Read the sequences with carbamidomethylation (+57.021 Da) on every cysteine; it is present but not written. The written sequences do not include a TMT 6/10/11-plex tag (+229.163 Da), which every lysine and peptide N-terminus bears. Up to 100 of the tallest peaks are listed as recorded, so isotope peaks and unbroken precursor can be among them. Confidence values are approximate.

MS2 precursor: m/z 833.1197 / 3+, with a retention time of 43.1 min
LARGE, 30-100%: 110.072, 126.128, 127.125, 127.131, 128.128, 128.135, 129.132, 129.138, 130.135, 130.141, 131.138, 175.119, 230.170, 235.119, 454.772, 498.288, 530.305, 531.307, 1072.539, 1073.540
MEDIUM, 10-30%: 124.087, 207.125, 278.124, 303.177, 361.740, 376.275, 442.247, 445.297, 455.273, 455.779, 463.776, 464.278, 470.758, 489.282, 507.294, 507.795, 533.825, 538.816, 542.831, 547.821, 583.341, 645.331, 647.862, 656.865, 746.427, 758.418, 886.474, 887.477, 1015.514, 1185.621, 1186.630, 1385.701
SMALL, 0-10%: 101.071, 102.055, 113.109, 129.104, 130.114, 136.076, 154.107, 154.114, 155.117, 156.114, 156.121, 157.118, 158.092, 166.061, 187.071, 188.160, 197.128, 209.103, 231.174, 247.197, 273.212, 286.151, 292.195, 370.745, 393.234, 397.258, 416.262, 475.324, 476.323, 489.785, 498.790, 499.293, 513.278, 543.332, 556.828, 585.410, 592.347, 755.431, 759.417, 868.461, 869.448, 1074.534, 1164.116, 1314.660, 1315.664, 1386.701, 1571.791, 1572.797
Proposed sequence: KH[Oxidation]ADSVAELGEQIDNLQR
Posterior probability: 90%
Mods: oxidation on H2; Bond coverage: 15 of 17; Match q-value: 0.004; Neutral mass: 2496.337 Da; Residues the ladder does not order: K1-H2, A3-D4
Ion assignments:
| m/z | ion |
|---|---|
| 101.071 | immonium Q |
| 102.055 | immonium E |
| 110.072 | immonium H |
| 126.128 | tag reporter |
| 127.125 | tag reporter |
| 127.131 | tag reporter |
| 128.128 | tag reporter |
| 128.135 | tag reporter |
| 129.132 | tag reporter |
| 129.138 | tag reporter |
| 130.135 | tag reporter |
| 130.141 | tag reporter |
| 131.138 | tag reporter |
| 158.092 | y1-NH3 |
| 175.119 | y1 |
| 187.071 | int. AD |
| 230.170 | whole tag |
| 231.174 | whole tag iso1 |
| 286.151 | y2-NH3 |
| 303.177 | y2 |
| 361.740 | b2-H2O++ |
| 370.745 | b2++ |
| 397.258 | b3-H2O++ |
| 416.262 | y3 |
| 454.772 | b4-H2O++ |
| 455.273 | b4-H2O++ iso1 |
| 455.779 | b4-H2O++ iso2 |
| 463.776 | b4++ |
| 464.278 | b4++ iso1 |
| 498.288 | b5-H2O++ |
| 498.790 | b5-H2O++ iso1 |
| 499.293 | b5-H2O++ iso2 |
| 507.294 | b5++ |
| 507.795 | b5++ iso1 |
| 513.278 | y4-NH3 |
| 530.305 | y4 |
| 531.307 | y4 iso1 |
| 547.821 | b6-H2O++ |
| 556.828 | b6++ |
| 583.341 | b7-H2O++ |
| 592.347 | b7++ |
| 645.331 | y5 |
| 647.862 | b8-H2O++ |
| 656.865 | b8++ |
| 758.418 | y6 |
| 759.417 | y6 iso1 |
| 868.461 | y7-H2O |
| 869.448 | y7-NH3 |
| 886.474 | y7 |
| 887.477 | y7 iso1 |
| 1015.514 | y8 |
| 1072.539 | y9 |
| 1073.540 | y9 iso1 |
| 1074.534 | y9 iso2 |
| 1185.621 | y10 |
| 1186.630 | y10 iso1 |
| 1314.660 | y11 |
| 1315.664 | y11 iso1 |
| 1385.701 | y12 |
| 1386.701 | y12 iso1 |
| 1571.791 | y14 |
| 1572.797 | y14 iso1 |

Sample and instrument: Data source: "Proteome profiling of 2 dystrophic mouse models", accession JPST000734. Sample: Mus musculus. Sample details: strain: C57BL/6 background; material: tibialis anterior muscle; health: mixed: healthy and Duchenne muscular dystrophy models; multiplexed genotypes: wild type, mdx, mdx52 (3 mice each); fraction: IEF fraction 68. Digestion was done with trypsin. Tandem mass spectra were obtained on Q Exactive by means of HCD fragmentation.